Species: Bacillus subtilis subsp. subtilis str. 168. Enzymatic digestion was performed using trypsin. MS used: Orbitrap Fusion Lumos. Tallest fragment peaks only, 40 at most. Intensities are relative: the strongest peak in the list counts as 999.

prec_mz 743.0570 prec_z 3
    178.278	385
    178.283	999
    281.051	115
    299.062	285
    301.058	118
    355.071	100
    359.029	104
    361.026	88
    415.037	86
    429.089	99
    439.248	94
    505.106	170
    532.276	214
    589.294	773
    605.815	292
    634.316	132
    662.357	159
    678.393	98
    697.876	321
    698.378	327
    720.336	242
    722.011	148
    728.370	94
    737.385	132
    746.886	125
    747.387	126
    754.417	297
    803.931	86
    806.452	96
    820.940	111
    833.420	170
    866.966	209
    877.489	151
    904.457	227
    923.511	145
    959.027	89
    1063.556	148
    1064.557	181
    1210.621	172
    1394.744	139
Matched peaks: 532.28 is y6+ | 589.29 is y7+ | 720.34 is y8+ | 833.42 is y9+ | 904.46 is y10+ | 678.39 is b6+ | 806.45 is b7+ | 877.49 is b8+ | 439.25 is b8++ | 1063.56 is b10+ | 1210.62 is b11+ | 605.82 is b11++ | 662.36 is b12++ | 1394.74 is b13+ | 697.88 is b13++ | 754.42 is b14++ | 737.39 is prec-NH3+++ | 698.38 is b13++ iso1 | 1064.56 is b10+ iso1
Likeliest peptide: HINLTVQAGEFLAIMGPSGSGK [fairly confident, 90%]
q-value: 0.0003 | Source protein: Uncharacterized ABC transporter ATP-binding protein YvrO (yvrO, O34979) | Residues: 23-44 | Order not fixed by the main ion series: H1-V6, G9-E10, P17-K22